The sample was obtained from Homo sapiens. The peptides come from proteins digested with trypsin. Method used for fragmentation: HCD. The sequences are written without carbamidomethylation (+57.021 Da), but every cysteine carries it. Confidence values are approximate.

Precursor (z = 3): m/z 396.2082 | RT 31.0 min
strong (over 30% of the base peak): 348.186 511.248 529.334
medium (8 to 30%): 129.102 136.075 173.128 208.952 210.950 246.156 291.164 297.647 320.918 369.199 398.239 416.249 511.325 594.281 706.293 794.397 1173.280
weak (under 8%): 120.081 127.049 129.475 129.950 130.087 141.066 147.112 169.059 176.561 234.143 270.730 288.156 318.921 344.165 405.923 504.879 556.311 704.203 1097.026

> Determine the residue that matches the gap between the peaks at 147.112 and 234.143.
The separation is 87.031, consistent with serine (S) at residue mass 87.032.

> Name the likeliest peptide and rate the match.
KSISLM[Oxidation]YGGSK (confidence 0.99)

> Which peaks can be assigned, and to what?
129.10 [y1-H2O]; 130.09 [y1-NH3]; 136.08 [Imm-Y]; 147.11 [y1]; 234.14 [y2]; 288.16 [int. SIS]; 291.16 [y3]; 348.19 [y4]; 398.24 [b4-H2O]; 416.25 [b4]; 511.25 [y5]; 511.33 [b5-H2O]; 529.33 [b5]; 594.28 [y6-CH4SO]; 794.40 [y8-CH4SO]